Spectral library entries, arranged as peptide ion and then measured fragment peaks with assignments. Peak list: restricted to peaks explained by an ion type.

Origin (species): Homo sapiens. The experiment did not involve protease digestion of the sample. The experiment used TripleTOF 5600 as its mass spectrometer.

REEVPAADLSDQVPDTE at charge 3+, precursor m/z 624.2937
203.063 [0.26] internal SD
249.107 [0.23] y(2)
355.160 [0.25] internal PAAD
415.191 [0.11] b(3)
443.174 [0.24] y(4)-H2O
461.191 [0.61] y(4)
514.249 [0.28] b(4)
682.357 [0.36] b(6)
753.373 [0.23] b(7)
868.425 [1.00] b(8)
890.378 [0.10] y(8)
981.518 [0.31] b(9)
1068.536 [0.24] b(10)
1183.576 [0.11] b(11)
1311.610 [0.25] b(12)
1410.669 [0.37] b(13)
Est. probability: 99%